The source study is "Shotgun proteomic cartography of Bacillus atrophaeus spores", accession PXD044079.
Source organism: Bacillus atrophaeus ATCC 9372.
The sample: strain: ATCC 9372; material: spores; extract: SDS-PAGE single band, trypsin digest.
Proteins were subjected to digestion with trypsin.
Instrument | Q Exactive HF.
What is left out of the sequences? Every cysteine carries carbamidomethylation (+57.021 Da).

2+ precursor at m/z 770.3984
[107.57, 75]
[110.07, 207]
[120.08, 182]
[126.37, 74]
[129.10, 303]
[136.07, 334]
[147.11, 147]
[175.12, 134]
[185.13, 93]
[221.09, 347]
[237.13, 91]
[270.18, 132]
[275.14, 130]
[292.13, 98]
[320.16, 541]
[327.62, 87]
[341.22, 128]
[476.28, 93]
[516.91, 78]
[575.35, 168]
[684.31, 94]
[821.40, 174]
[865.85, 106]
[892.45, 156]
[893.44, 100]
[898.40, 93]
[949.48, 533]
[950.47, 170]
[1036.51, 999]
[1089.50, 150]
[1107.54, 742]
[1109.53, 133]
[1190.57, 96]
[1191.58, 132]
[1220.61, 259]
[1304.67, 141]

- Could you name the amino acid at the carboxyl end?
  Arginine, symbol R.

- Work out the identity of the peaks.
  175.12 (y1 +R), 575.35 (y5), 821.40 (y7 +MD), 892.45 (y8 +A), 949.48 (y9 +G), 1036.51 (y10 +S), 1107.54 (y11 +A), 1220.61 (y12 +L), 221.09 (b2 +YG), 320.16 (b3 +V), 185.13 (internal LA), 270.18 (internal GVL), 341.22 (internal GVLA), 136.07 (immonium Y)

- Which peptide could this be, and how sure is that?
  {"YGVLASGAMDTVSLR": "99%"}

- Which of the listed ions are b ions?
  b2 and b3.

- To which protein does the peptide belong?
  Hydrolase subunit antagonist of KipI (BATR1942_20760, A0ABM5M4P7), residues 25 to 39.